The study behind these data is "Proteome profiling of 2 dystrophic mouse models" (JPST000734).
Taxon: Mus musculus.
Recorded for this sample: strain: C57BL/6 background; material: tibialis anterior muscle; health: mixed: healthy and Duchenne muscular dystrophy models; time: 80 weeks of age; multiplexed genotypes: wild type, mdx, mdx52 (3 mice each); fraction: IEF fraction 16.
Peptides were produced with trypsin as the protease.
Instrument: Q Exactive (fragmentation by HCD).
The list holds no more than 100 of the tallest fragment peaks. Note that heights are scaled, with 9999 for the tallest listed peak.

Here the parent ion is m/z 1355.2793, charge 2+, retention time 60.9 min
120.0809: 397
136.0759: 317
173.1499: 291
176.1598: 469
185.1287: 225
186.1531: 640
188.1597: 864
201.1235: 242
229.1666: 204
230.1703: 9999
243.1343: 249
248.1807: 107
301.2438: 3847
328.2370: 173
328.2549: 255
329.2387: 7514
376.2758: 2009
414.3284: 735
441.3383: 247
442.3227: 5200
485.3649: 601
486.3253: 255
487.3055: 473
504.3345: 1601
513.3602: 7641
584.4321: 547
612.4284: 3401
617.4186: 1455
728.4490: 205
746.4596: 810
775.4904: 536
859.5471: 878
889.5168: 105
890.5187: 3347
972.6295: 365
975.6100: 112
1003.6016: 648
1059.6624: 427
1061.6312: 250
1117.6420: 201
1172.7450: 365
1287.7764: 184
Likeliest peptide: [+229.1629]-VIAVYDLGGGTFDISILEIQK[+229.1629]
Est. probability: 99%
Runners-up: none
Formula: C120[13C]8H207N25[15N]2O36
Bonds covered: 17 of 20
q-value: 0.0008
From protein: Stress-70 protein, mitochondrial (Hspa9, P38647)
Position in protein: 239-259
Precursor neutral mass: 2708.544 Da
Interpreted peaks:
| m/z | ion |
|---|---|
| 376.2758 | y1 |
| 504.3345 | y2 |
| 617.4186 | y3 |
| 746.4596 | y4 |
| 859.5471 | y5 |
| 972.6295 | y6 |
| 1059.6624 | y7 |
| 1172.7450 | y8 |
| 1287.7764 | y9 |
| 329.2387 | b1 |
| 442.3227 | b2 |
| 513.3602 | b3 |
| 612.4284 | b4 |
| 775.4904 | b5 |
| 890.5187 | b6 |
| 1003.6016 | b7 |
| 1117.6420 | b9 |
| 486.3253 | y2-H2O |
| 487.3055 | y2-NH3 |
| 728.4490 | y4-H2O |
| 301.2438 | a1 |
| 414.3284 | a2 |
| 485.3649 | a3 |
| 584.4321 | a4 |
| 975.6100 | a7 |
| 185.1287 | int(IA) |
| 201.1235 | int(IS) |
| 243.1343 | int(LE) |
| 120.0809 | F immonium |
| 136.0759 | Y immonium |
| 230.1703 | intact tag |